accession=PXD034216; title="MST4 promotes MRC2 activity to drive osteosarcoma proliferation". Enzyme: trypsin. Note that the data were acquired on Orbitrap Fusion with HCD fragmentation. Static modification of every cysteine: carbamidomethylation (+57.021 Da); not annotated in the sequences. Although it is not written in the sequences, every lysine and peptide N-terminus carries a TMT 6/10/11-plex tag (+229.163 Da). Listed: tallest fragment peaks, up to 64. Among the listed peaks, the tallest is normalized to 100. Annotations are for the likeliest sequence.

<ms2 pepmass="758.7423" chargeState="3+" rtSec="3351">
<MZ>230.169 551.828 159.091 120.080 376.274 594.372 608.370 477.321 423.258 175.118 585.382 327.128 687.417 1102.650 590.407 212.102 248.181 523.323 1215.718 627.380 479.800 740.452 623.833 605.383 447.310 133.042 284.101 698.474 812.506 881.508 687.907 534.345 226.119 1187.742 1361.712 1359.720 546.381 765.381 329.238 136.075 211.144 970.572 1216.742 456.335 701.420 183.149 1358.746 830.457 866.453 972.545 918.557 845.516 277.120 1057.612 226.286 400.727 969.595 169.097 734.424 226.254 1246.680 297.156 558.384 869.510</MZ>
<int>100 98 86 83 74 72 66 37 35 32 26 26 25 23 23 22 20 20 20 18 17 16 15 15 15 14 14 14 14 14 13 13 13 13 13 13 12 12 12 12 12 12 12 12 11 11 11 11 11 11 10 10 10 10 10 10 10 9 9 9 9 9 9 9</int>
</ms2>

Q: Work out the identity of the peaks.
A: 376.274 = y(1), 447.310 = y(2), 534.345 = y(3), 605.383 = y(4), 734.424 = y(5), 881.508 = y(6), 1361.712 = y(10), 400.727 = b(5)++, 1246.680 = b(9), 623.833 = b(9)++, 120.080 = imm. F, 230.169 = tag ion

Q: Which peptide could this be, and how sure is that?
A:
  RLADDLGFEFFEASAK (0.99)

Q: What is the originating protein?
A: Ras-related protein Rab-3D (RAB3D, O95716), residues 152 to 167.

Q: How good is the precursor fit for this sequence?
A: We calculate m/z 758.7439, so the error is -2.1 ppm.